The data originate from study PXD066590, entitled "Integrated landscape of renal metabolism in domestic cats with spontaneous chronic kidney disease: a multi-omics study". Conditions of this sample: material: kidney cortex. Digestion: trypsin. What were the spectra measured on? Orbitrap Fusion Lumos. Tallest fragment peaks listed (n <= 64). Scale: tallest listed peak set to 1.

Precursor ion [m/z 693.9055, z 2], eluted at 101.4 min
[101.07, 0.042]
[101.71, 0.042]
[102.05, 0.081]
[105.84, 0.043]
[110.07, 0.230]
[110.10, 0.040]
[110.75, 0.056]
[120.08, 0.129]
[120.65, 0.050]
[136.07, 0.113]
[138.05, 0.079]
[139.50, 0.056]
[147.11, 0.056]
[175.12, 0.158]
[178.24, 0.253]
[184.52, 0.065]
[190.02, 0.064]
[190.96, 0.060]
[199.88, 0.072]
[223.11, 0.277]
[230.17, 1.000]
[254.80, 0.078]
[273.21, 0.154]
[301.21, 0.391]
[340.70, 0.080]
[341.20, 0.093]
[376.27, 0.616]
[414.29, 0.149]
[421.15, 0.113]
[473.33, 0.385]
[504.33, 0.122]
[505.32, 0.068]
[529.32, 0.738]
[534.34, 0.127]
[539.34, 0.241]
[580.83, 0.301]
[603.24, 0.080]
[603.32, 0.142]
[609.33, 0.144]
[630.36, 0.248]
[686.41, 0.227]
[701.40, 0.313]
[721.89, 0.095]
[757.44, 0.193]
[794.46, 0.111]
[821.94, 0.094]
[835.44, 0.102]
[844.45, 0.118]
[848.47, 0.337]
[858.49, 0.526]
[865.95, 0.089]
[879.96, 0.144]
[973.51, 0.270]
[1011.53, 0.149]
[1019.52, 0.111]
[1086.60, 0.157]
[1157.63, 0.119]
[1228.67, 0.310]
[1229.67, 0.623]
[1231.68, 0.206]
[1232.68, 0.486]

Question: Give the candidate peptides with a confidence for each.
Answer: [TMT6plex]-ALDTAFYK[TMT6plex] - 0.99

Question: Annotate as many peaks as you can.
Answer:
120.08,Imm-F
136.07,Imm-Y
230.17,intact tag
273.21,a1
301.21,b1
376.27,y1
414.29,b2
529.32,b3
539.34,y2
630.36,b4
686.41,y3
701.40,b5
757.44,y4
848.47,b6
858.49,y5
973.51,y6
1011.53,b7
1086.60,y7